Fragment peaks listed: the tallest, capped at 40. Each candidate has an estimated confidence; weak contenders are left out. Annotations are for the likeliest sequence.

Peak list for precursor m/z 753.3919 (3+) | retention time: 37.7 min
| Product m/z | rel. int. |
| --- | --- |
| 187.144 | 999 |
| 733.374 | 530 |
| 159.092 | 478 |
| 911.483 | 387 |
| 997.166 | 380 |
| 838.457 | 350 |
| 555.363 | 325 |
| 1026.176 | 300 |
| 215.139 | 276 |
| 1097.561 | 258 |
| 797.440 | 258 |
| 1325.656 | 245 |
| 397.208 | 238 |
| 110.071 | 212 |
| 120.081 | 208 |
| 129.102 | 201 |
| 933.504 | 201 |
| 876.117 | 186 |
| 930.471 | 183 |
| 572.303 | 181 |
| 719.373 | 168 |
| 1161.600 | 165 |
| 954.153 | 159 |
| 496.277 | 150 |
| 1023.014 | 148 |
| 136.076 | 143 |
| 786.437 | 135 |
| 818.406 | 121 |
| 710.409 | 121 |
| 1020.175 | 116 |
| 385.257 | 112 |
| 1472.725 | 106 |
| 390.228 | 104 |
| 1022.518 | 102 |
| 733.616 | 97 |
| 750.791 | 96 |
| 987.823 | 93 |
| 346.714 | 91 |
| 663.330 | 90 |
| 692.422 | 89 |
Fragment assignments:
397.208  y3 +SYK
496.277  y4 +V
710.409  y6 +TI
797.440  y7 +S
911.483  y8 +N
1097.561  y9 +W
1325.656  y11 +PM
663.330  y11 2+
1472.725  y12 +F
1022.518  y17 2+
215.139  b2 +TL
786.437  b7
933.504  b8 +F
1161.600  b10 +PM
129.102  y1-H2O
572.303  b10-H2O 2+
187.144  a2
120.081  imm F
136.076  imm Y
159.092  imm W
1023.014  y17 2+ isotope
Hits:
1) TLSNEKIFPMWNSTIVSYK	0.99
Precursor mass error: +3.8 ppm
Matched intensity: 58%
Bond coverage: 9 of 18
Protein: Thioredoxin reductase (Amuc_1269, B2URK9)
Species: Akkermansia muciniphila
Precursor neutral mass: 2257.154 Da
Another precursor seems to contribute: VIAPWRDPEFRQQFPGRTEMIAYAESHGIPIR, charge 5, m/z 754.39; its peaks: y3 385.257, y5 555.363, y6 692.422, b7 838.457

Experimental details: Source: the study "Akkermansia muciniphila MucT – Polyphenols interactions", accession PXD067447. The sample was prepared from Akkermansia muciniphila ATCC BAA-835. Conditions of this sample: strain: MucT (ATCC BAA-835); material: cells; medium: basal medium; treatment: vehicle control; time: 12 h. Digestion of the proteins employed trypsin. The instrument was Orbitrap Exploris 480, and the fragmentation method was HCD.